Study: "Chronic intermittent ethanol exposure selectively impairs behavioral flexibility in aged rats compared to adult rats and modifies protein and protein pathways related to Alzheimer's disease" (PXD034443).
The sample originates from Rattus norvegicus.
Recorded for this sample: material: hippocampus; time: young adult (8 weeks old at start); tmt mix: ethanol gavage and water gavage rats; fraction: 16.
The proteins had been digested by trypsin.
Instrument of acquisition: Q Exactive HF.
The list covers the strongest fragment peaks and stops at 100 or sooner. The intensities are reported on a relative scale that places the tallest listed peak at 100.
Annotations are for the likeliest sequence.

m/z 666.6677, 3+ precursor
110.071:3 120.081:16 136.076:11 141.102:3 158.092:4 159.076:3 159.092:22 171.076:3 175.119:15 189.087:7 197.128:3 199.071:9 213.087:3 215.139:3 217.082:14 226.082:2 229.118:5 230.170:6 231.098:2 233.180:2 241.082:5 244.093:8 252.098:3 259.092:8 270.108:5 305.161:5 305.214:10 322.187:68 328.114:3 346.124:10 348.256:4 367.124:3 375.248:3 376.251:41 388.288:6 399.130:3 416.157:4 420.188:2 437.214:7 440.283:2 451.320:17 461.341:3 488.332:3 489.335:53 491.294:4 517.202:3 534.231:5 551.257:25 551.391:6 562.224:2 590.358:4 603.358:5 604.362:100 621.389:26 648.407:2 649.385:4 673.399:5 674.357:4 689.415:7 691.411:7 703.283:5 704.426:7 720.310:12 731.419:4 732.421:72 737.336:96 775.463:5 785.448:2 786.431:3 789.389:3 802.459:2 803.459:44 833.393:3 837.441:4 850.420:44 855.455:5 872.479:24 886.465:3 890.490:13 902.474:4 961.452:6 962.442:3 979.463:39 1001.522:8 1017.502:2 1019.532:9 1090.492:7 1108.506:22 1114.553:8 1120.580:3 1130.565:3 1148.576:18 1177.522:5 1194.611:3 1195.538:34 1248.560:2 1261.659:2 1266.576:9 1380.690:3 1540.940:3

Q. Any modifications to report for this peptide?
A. Affirmative: a TMTpro tag on the N-terminus.

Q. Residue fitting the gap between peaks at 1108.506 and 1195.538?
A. Measured gap 87.032 versus residue mass 87.032: a match to serine (S).

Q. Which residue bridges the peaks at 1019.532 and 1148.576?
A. Taking the difference yields 129.044, in agreement with glutamate (E), residue mass 129.043.

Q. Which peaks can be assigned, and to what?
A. y1 +R 175.119; y2 +F 322.187; y3 +D 437.214; y4 +N 551.257; y5 +W 737.336; y6 +I 850.420; y7 +E 979.463; y8 +E 1108.506; y9 +S 1195.538; y10 +A 1266.576; b1 +[+304.2071]-A 376.251; b2 +L 489.335; b3 +D 604.362; b4 +Q 732.421; b5 +A 803.459; b6 +S 890.490; b7 +E 1019.532; b8 +E 1148.576; b9 +I 1261.659; y1-NH3 158.092; y2-NH3 305.161; y3-NH3 420.188; y4-NH3 534.231; y5-NH3 720.310; y6-NH3 833.393; y7-H2O 961.452; y7-NH3 962.442; y8-H2O 1090.492; y9-H2O 1177.522; y10-H2O 1248.560; b5-H2O 785.448; b5-NH3 786.431; b6-H2O 872.479; b7-H2O 1001.522; b8-H2O 1130.565; a1 348.256; a2 461.341; a4 704.426; a5 775.463; a8 1120.580; internal AS 159.076; internal SE-CO 189.087; internal SE-H2O 199.071; internal SE 217.082; internal LD 229.118; internal EE-CO 231.098; internal EE-H2O 241.082; internal DQ 244.093; internal EE 259.092; internal SEE-H2O 328.114; internal SEE 346.124; internal WND 416.157; imm(F) 120.081; imm(W) 159.092; intact tag 305.214

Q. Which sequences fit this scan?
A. [+304.2071]-ALDQASEEIWNDFR
Probability correct: 99%

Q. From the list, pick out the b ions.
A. b1, b2, b3, b4, b5, b6, b7, b8 and b9.

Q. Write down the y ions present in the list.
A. y1, y2, y3, y4, y5, y6, y7, y8, y9 and y10.

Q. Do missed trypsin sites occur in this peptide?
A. Zero.